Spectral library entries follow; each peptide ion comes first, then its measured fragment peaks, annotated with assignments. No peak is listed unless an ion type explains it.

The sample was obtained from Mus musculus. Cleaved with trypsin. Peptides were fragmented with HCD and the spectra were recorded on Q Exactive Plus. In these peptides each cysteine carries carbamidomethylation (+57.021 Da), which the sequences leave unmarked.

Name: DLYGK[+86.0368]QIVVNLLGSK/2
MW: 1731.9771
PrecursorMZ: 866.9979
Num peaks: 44
129.103 10 y1-H2O
136.076 100 imm. Y
147.113 9 y1
201.124 59 a2
213.161 4 int(IV)
214.120 9 int(VN)
214.157 6 int(QI-CO)
221.093 4 int(YG)
228.135 8 int(NL)
229.119 25 b2
234.146 11 y2
242.152 8 int(QI)
244.167 7 int(GK[+86.0368]-CO)
272.161 25 int(GK[+86.0368])
273.159 6 y3-H2O
291.167 45 y3
313.188 16 int(VVN)
327.203 11 int(VNL)
341.220 14 int(QIV)
343.198 14 int(K[+86.0368]Q)
392.182 8 b3
400.222 18 int(GK[+86.0368]Q)
404.251 36 y4
426.273 12 int(IVVN)
435.226 30 int(YGK[+86.0368])
440.290 11 int(QIVV)
449.208 8 b4
513.307 5 int(GK[+86.0368]QI)
517.337 18 y5
563.285 8 int(YGK[+86.0368]Q)
614.355 5 y6-NH3
631.380 42 y6
635.345 4 a5
645.328 5 b5-H2O
663.342 7 b5
730.449 41 y7
829.517 55 y8
925.583 4 y9-NH3
942.602 44 y9
1052.649 5 y10-H2O
1053.640 20 y10-NH3
1070.661 40 y10
1284.792 9 y11
1341.814 16 y12
Match confidence: 0.90

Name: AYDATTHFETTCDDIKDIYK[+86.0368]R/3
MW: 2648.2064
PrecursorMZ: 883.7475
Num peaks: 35
110.072 29 imm. H
120.081 9 imm. F
133.043 11 imm. C(cam)
136.076 55 imm. Y
175.120 29 y1
207.113 65 a2
235.109 23 b2
239.113 13 int(TH)
257.139 8 int(HF-CO)
285.134 11 int(HF)
350.137 45 b3
372.224 8 y2-NH3
389.253 12 y2
391.093 14 int(CDD)
454.765 20 y6²⁺
511.307 8 y7²⁺
552.318 32 y3
665.402 52 y4
742.324 9 b7-H2O
756.876 9 y11²⁺
760.335 11 b7
780.428 100 y5
807.399 13 y12²⁺
862.916 10 y13-H2O²⁺
871.918 14 y13²⁺
908.524 69 y6
945.452 25 y14²⁺
1013.990 24 y15²⁺
1021.598 22 y7
1136.632 16 y8
1199.566 9 y19-NH3²⁺
1208.072 9 y19²⁺
1251.657 18 y9
1411.687 9 y10
1628.618 12 b14
Match confidence: 0.90